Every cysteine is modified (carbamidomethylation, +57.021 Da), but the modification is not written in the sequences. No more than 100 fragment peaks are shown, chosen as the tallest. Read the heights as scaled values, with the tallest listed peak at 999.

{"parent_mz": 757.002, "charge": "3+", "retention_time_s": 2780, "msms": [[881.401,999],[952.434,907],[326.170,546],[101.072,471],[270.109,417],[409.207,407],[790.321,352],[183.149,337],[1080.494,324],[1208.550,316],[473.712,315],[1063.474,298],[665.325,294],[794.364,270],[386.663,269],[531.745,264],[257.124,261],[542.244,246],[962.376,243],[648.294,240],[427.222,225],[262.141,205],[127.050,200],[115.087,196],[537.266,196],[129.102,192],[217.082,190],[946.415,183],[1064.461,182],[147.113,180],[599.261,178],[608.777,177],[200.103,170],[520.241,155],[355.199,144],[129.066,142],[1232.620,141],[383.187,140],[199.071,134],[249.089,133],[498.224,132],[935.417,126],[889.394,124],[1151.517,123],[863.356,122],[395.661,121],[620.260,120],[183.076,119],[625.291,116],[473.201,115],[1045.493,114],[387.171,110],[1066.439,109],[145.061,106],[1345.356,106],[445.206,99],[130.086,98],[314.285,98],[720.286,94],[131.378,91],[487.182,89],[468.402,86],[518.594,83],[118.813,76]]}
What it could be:
1. GDPLDTDTM(+15.99)VGAQASEQQFDK, 99%
Chemical formula: C93H145N25O39S | Monoisotopic mass: 2267.9852 Da | Matched intensity: 68% | Backbone bonds with an ion: 16 of 20 | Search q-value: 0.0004
Annotation:
| m/z | ion |
|---|---|
| 101.07 | immonium Q |
| 129.07 | internal-GA |
| 129.10 | y(1)-H2O |
| 130.09 | y(1)-NH3 |
| 145.06 | a(2) |
| 147.11 | y(1) |
| 199.07 | internal-DT-H2O |
| 200.10 | internal-AQ |
| 217.08 | internal-DT |
| 249.09 | internal-TM(+15.99) |
| 257.12 | internal-QQ |
| 262.14 | y(2) |
| 270.11 | b(3) |
| 326.17 | internal-DPL |
| 355.20 | a(4) |
| 383.19 | b(4) |
| 409.21 | y(3) |
| 473.20 | internal-SEQQ |
| 498.22 | b(5) |
| 520.24 | y(4)-NH3 |
| 531.75 | y(9)-H2O²⁺ |
| 537.27 | y(4) |
| 542.24 | internal-PLDTD |
| 599.26 | b(6) |
| 648.29 | y(5)-NH3 |
| 665.33 | y(5) |
| 794.36 | y(6) |
| 881.40 | y(7) |
| 935.42 | y(8)-NH3 |
| 952.43 | y(8) |
| 962.38 | b(9) |
| 1063.47 | y(9)-NH3 |
| 1080.49 | y(9) |
| 1151.52 | y(10) |
| 1208.55 | y(11) |

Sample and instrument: The peptides come from proteins digested with trypsin.